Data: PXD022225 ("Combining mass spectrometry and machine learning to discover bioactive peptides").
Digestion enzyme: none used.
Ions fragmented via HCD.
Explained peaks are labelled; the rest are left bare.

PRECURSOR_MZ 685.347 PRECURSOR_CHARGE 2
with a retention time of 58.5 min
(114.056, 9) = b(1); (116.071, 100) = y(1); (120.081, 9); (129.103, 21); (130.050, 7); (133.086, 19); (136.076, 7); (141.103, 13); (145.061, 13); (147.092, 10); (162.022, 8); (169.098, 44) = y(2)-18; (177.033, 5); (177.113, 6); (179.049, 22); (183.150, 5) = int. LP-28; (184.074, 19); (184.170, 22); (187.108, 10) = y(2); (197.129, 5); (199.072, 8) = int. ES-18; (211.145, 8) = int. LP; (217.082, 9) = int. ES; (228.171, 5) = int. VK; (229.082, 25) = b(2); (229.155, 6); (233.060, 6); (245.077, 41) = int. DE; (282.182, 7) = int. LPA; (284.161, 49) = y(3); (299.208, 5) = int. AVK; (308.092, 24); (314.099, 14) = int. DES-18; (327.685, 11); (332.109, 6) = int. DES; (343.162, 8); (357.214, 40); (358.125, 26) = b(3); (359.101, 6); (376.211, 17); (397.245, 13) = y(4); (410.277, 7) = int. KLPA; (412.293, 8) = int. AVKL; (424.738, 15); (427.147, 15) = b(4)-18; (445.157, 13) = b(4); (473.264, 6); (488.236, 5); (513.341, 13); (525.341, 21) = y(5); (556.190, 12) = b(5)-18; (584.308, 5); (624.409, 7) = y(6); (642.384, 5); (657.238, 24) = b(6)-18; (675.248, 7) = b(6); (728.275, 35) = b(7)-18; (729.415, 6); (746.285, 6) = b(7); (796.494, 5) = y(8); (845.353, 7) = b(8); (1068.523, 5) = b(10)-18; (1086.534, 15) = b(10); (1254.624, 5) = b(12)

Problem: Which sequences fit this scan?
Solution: [Acetyl]-ADESETAVKLPAP
Confidence: confident, 99%

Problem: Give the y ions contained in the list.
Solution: y1, y2, y3, y4, y5, y6 and y8.

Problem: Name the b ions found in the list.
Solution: b1, b2, b3, b4, b6, b7, b8, b10 and b12.

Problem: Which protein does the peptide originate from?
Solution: Glycylpeptide N-tetradecanoyltransferase 1 (Nmt1, O70310), residues 2 to 14.

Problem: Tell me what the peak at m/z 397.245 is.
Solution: The peak at m/z 397.245 is y(4): the last 4 residues (LPAP), charge 1+.